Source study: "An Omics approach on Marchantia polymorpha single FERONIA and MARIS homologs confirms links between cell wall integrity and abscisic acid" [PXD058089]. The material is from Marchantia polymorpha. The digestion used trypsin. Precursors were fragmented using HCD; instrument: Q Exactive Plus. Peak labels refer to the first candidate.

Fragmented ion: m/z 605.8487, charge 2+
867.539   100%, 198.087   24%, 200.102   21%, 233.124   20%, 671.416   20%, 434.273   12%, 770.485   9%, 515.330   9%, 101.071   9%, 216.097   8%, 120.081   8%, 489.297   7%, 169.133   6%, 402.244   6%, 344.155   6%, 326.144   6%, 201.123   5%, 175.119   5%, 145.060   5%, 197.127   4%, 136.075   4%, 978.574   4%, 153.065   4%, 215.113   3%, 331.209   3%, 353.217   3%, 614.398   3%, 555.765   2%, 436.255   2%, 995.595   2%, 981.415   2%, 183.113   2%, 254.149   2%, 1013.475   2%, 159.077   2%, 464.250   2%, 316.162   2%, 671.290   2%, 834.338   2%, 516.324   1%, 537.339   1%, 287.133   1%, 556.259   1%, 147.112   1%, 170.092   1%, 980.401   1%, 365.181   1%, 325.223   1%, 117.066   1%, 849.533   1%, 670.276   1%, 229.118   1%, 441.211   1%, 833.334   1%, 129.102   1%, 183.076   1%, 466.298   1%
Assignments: 175.119 y1; 331.209 y3; 402.244 y4; 515.330 y5; 614.398 y6; 671.416 y7; 770.485 y8; 867.539 y9; 434.273 y9^2+; 995.595 y10; 145.060 b2; 216.097 b3; 344.155 b4; 441.211 b5; 978.574 y10-NH3; 198.087 b3-H2O; 326.144 b4-H2O; 117.066 a2; 316.162 a4; 159.077 internal-SA; 169.133 internal-PV-CO; 197.127 internal-PV; 200.102 internal-AQ; 254.149 internal-PVG; 287.133 internal-SAQ; 353.217 internal-PVGV; 466.298 internal-PVGVI; 537.339 internal-PVGVIA; 101.071 immonium Q
Top hit: GSAQPVGVIAGVR
Reliability: 99%
Elemental formula: C52H91N17O16
Theoretical neutral mass: 1209.6830 Da
Error: -0.1 ppm
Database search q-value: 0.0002
Measured neutral mass: 1209.683 Da